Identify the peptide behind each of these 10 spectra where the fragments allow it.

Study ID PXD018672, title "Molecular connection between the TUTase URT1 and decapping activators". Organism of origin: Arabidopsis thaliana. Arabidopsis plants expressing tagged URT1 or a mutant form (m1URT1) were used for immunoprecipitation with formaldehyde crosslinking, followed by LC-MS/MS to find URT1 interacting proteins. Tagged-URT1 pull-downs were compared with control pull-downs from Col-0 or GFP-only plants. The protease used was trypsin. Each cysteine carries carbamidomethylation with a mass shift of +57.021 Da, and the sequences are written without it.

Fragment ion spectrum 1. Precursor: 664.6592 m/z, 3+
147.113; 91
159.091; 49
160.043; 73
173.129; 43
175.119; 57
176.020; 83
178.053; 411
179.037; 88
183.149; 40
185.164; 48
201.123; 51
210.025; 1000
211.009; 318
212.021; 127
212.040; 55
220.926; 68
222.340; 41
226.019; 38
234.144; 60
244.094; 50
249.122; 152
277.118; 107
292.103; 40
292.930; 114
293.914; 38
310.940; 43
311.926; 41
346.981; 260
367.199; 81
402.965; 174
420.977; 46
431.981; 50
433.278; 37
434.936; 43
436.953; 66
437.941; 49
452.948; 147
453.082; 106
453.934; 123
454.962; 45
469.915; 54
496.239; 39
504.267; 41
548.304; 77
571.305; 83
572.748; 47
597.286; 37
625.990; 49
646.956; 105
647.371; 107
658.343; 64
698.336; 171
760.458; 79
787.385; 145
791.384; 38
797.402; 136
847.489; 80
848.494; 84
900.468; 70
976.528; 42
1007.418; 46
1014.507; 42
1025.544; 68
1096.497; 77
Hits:
#1 FEYVKEDGQVVTTEYGK	highly likely, 90%
Chemical formula: C90H134N20O31 | Bond coverage: 8 of 16 | Order not fixed by the main ion series: F1-E2, Y3-Q9, Y15-G16
Fragment assignments:
y1	147.113
y3	367.199
y4	496.239
y5	597.286
y6	698.336
y7	797.402
b2	277.118
b9	1096.497
a2	249.122

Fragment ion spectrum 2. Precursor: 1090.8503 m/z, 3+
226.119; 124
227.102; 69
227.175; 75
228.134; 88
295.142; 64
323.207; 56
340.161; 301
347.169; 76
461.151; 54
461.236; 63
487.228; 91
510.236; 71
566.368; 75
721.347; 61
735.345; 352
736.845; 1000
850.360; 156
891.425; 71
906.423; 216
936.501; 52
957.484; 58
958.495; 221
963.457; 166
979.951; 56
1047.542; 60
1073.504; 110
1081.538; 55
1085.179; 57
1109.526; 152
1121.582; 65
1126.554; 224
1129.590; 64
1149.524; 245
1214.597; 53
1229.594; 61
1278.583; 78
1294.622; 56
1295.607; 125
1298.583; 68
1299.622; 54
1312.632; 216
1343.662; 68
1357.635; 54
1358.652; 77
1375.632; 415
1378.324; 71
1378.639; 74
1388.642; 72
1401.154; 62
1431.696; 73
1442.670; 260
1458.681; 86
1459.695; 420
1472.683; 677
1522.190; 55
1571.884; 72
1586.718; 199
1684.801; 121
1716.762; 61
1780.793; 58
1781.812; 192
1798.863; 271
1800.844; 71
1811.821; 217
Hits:
#1 QVQDDGDRLVWFPGANPPEWLDGSMIGDR	highly likely, 90%
Chemical formula: C144H212N40O46S | Bond coverage: 13 of 28 | Order not fixed by the main ion series: Q1-V2, Q3-V10, P13-A15, G23-I26, G27-R29
Fragment assignments:
y3	347.169
y7	735.345
y8	850.360
y9	963.457
y10	1149.524
y11	1278.583
y12	1375.632
y13	1472.683
y13²⁺	736.845
y14	1586.718
y17	1811.821
y17²⁺	906.423
y18²⁺	979.951
y27²⁺	1522.190
b2	228.134
b10	1126.554
b11	1312.632
b12	1459.695
b15	1684.801
b16	1798.863
y12-H2O	1357.635
b10-NH3	1109.526
b11-H2O	1294.622
b11-NH3	1295.607
b12-NH3	1442.670
b12-H2O²⁺	721.347
b16-NH3	1781.812
b16-NH3²⁺	891.425
a12	1431.696
parent-NH3³⁺	1085.179
int. PGA	226.119
int. PE	227.102
int. PGAN	340.161
int. PPEW	510.236

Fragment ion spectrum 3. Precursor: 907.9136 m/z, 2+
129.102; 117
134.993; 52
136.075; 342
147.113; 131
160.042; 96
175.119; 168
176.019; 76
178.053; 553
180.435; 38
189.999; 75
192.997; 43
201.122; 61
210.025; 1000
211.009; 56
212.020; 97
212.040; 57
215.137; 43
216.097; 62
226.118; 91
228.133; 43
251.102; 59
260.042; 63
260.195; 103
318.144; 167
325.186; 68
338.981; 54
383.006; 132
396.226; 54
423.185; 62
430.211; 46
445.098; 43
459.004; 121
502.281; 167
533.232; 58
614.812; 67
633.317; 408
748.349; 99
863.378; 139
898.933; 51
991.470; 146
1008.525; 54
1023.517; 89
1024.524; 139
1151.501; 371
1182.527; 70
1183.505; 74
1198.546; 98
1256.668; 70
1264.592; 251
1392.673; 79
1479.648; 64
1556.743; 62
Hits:
#1 ATYSQLCKDDMPMVR	almost certain, 99%
Chemical formula: C75H123N21O25S3 | Bond coverage: 10 of 14 | Organism: Arabidopsis thaliana | Order not fixed by the main ion series: A1-Y3, P12-V14
Fragment assignments:
y1	175.119
y4	502.281
y5	633.317
y6	748.349
y7	863.378
y8	991.470
y9	1151.501
y10	1264.592
y12	1479.648
b4	423.185
b10	1182.527
b3-H2O	318.144
b5-H2O	533.232
Y immonium	136.075

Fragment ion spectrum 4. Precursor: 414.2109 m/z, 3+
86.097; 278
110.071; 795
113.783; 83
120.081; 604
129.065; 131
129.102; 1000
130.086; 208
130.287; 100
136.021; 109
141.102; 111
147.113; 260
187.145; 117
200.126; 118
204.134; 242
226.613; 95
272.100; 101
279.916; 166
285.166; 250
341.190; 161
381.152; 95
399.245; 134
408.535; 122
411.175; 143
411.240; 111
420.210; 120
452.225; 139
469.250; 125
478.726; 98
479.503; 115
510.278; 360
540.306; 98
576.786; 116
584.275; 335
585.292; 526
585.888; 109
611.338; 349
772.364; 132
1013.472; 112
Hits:
#1 AGRPQFDQHGK	almost certain, 99%
Chemical formula: C53H81N19O16 | Bond coverage: 9 of 10 | Order not fixed by the main ion series: P4-Q5
Fragment assignments:
y1	147.113
y2	204.134
y3	341.190
y4	469.250
y5	584.275
y8²⁺	478.726
y10²⁺	585.292
b2	129.065
b3	285.166
b5	510.278
b7	772.364
y1-H2O	129.102
y1-NH3	130.086
y4-NH3	452.225
y4-NH3²⁺	226.613
y10-NH3²⁺	576.786
parent-NH3³⁺	408.535
int. DQH	381.152
H immonium	110.071
F immonium	120.081

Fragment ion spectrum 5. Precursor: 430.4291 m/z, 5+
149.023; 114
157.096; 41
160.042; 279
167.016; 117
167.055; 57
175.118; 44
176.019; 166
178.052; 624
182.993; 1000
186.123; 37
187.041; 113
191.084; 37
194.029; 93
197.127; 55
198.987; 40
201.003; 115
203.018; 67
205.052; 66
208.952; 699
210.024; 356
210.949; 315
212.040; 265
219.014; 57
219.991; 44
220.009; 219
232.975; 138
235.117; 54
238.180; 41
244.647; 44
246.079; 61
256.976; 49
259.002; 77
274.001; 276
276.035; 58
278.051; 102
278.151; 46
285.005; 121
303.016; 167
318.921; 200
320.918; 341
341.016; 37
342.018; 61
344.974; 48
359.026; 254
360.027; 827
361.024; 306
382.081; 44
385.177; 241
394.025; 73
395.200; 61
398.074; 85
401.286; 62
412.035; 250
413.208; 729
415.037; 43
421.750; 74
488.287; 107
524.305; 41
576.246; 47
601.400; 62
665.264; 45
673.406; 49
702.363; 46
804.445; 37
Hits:
#1 LGVSMKNDEKELMGKPLMK	about even, 60%
#2 anything else	about even, 40%
Fragment assignments:
y2	278.151
y4	488.287
y4²⁺	244.647
y6	673.406
y7	804.445

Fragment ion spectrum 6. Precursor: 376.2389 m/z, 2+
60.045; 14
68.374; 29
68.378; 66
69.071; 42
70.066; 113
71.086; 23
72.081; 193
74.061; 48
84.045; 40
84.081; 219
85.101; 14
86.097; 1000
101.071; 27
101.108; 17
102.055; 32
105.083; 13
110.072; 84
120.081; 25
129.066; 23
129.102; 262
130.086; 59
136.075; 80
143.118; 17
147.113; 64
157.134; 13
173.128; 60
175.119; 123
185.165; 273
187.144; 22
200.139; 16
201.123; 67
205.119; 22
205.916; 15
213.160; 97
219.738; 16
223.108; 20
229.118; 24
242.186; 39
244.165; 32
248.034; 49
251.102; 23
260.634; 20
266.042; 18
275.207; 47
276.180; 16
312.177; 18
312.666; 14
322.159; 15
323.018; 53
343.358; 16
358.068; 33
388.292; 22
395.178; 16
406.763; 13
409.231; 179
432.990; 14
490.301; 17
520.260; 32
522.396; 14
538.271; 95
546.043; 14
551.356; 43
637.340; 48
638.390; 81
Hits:
#1 SLPIPPK	about even, 40%
#2 SLPLPPK	about even, 40%
#3 anything else	less likely, 20%
Fragment assignments, assuming the first:
y1	147.113
y2	244.165
y5	551.356
y5²⁺	276.180
b2	201.123
y1-H2O	129.102
y1-NH3	130.086
b5-H2O	490.301
a1	60.045
a2	173.128
P immonium	70.066
K-NH3 immonium	84.081
L/I immonium	86.097
K immonium	101.108

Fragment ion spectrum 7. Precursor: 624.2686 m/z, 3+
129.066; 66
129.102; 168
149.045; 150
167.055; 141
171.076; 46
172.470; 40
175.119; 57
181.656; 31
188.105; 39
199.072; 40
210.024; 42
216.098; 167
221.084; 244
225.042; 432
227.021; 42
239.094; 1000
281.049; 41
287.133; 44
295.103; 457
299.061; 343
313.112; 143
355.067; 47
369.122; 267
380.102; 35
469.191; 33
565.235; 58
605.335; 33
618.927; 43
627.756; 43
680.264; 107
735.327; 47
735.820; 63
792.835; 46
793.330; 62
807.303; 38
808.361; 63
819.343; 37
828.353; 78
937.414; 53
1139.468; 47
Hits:
#1 TNADSKDAMEKDCTER	almost certain, 99%
Chemical formula: C71H119N23O32S2 | Bond coverage: 10 of 15 | Order not fixed by the main ion series: T1-N2, S5-K6, A8-M9, C13-E15
Fragment assignments:
y1	175.119
y4	565.235
y5	680.264
y6	808.361
y7	937.414
y9	1139.468
y10²⁺	627.756
y12²⁺	735.327
y13²⁺	792.835
y14²⁺	828.353
b2	216.098
b3	287.133
y14-H2O²⁺	819.343
b2-NH3	199.072
a2	188.105
y13²⁺+i	793.330

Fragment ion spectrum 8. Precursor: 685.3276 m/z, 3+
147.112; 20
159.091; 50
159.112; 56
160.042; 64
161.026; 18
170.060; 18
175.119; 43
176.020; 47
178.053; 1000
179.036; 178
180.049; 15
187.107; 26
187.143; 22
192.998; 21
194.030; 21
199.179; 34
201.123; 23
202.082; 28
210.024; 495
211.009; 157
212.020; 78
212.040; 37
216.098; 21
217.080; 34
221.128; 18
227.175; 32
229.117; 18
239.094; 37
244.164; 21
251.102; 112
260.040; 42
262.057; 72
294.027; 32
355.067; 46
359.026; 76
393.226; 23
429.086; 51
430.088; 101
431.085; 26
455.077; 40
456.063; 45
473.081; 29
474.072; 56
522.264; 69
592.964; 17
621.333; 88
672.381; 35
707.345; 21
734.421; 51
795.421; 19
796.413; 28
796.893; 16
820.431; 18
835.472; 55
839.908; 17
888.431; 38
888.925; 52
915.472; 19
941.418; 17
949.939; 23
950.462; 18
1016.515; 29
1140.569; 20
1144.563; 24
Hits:
#1 DYPSHADKSSMTLVEAFR	highly likely, 90%
Chemical formula: C89H136N24O30S | Bond coverage: 10 of 17 | Order not fixed by the main ion series: D1-Y2, H5-K8, S9-M11, A16-F17
Fragment assignments:
y1	175.119
y3	393.226
y4	522.264
y5	621.333
y6	734.421
y7	835.472
y10	1140.569
y14²⁺	796.413
y15²⁺	839.908
y16²⁺	888.431
a2	251.102
y16²⁺+i	888.925

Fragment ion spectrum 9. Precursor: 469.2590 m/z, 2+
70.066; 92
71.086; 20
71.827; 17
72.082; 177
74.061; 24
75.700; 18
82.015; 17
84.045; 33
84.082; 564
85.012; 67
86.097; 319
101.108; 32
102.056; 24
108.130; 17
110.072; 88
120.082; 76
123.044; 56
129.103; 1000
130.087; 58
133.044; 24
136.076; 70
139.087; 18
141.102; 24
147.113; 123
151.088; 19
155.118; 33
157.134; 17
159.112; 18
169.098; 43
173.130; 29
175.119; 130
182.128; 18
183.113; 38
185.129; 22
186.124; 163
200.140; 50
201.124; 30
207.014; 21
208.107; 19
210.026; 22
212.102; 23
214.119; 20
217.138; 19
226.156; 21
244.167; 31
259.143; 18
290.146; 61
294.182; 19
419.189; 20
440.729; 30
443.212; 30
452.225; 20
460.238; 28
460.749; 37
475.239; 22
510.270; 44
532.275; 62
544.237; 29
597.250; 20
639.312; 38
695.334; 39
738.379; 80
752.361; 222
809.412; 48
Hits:
#1 KAVESFTR	almost certain, 99%
Chemical formula: C41H68N12O13 | Bond coverage: 5 of 7 | Order not fixed by the main ion series: S5-T7
Fragment assignments:
y1	175.119
y4	510.270
y5	639.312
y6	738.379
y7	809.412
b2	200.140
y2-NH3	259.143
b2-H2O	182.128
b2-NH3	183.113
a1	101.108
parent-NH3²⁺	460.749
V immonium	72.082
T immonium	74.061
E-H2O immonium	84.045
K-NH3 immonium	84.082
E immonium	102.056
F immonium	120.082

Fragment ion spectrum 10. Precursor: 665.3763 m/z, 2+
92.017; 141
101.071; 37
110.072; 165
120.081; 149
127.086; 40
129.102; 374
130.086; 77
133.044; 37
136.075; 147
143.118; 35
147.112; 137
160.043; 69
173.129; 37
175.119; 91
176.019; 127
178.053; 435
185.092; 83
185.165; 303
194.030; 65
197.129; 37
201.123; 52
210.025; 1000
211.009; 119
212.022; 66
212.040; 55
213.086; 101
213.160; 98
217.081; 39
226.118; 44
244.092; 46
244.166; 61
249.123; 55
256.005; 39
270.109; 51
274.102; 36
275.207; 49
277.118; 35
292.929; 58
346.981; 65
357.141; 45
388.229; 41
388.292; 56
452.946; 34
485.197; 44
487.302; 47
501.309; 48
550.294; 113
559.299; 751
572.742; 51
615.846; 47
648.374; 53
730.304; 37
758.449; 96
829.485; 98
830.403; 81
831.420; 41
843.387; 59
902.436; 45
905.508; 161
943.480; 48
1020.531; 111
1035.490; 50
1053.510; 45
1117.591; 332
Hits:
#1 VLPDGSLMEIKK	almost certain, 99%
Chemical formula: C59H104N14O18S | Bond coverage: 8 of 11 | Order not fixed by the main ion series: G5-L7, M8-E9
Fragment assignments:
y1	147.112
y2	275.207
y3	388.292
y5	648.374
y8	905.508
y9	1020.531
y10	1117.591
y10²⁺	559.299
y11²⁺	615.846
b2	213.160
y1-H2O	129.102
y1-NH3	130.086
y10-H2O²⁺	550.294
a2	185.165
int. PDG	270.109
int. PDGS	357.141